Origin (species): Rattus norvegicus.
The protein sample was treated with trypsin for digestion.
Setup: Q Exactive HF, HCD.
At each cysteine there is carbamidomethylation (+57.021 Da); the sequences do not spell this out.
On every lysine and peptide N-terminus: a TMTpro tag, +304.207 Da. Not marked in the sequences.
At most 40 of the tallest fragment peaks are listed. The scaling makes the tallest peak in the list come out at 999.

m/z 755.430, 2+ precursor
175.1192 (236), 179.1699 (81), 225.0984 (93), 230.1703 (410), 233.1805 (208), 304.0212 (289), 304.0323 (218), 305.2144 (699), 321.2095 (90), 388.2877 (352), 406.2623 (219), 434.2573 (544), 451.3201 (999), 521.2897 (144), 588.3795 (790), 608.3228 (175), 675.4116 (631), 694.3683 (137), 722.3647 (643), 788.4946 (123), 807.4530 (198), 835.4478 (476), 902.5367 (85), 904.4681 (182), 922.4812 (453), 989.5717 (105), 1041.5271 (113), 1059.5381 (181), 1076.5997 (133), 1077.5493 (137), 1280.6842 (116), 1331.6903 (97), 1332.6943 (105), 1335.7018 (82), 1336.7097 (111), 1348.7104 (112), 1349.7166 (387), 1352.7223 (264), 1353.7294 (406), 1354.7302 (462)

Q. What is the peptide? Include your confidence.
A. ESSNLSHK
Estimated probability: 0.99
Other possibilities: none found

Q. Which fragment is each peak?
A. y(1) (451.32), y(2) (588.38), tag ion (305.21), b(4) (722.36), y(3) (675.41), b(1) (434.26), b(5) (835.45), b(6) (922.48), a(1) (406.26), a(5) (807.45), b(6)-H2O (904.47), b(7) (1059.54), b(3) (608.32), b(2) (521.29), a(4) (694.37), y(7) (1076.60), y(4) (788.49), b(7)-H2O (1041.53), y(6) (989.57), internal SH (225.10), y(5) (902.54)

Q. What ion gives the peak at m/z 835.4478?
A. The peak at m/z 835.4478 is assigned to b(5), which represents the first 5 residues (ESSNL), charge 1+.